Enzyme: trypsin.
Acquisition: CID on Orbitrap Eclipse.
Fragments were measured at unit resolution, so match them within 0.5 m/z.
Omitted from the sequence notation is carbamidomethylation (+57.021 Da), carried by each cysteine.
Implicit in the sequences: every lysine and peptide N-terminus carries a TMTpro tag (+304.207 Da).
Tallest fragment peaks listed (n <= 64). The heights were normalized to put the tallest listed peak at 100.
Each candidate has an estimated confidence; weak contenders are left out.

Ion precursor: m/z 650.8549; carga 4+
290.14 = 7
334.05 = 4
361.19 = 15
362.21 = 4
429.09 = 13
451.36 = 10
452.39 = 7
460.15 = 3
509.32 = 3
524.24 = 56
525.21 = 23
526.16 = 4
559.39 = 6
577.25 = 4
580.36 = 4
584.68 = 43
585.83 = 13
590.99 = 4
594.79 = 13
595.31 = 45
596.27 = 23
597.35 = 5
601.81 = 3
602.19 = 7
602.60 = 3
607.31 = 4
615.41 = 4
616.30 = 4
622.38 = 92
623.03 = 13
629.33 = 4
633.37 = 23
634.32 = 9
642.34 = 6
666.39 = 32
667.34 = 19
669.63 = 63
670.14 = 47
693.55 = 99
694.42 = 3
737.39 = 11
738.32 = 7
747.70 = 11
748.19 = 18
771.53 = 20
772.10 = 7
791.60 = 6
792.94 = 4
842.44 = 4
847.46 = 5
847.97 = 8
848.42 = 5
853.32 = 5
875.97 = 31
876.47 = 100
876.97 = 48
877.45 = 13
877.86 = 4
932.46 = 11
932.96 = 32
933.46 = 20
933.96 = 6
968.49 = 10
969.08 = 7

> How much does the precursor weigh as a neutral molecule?
2599.390 Da, calculated as (m/z − 1.00728) × 4.

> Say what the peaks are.
290.14 [y2], 361.19 [y3], 524.24 [y4], 595.31 [y5], 666.39 [y6], 737.39 [y7], 693.55 [y13 2+], 594.79 [y17 3+], 633.37 [b4], 847.97 [b14 2+], 876.47 [b15 2+], 932.96 [b16 2+], 968.49 [b17 2+], 577.25 [y5-H2O], 615.41 [b4-H2O], 362.21 [y3 isotope], 525.21 [y4 isotope], 596.27 [y5 isotope], 634.32 [b4 isotope]

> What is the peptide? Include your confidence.
* AAEGDAVVVVLHDLGLAAAYADR (confident, 99%)

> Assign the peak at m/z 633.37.
The ion observed at m/z 633.37 is b4. It represents the first 4 residues (AAEG), charge 1+.

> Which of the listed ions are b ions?
b4, b14, b15, b16 and b17.

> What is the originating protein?
Heme ABC transporter, ATPase component HmuV (KY5_2272, A0A291Q674), residues 208 to 230.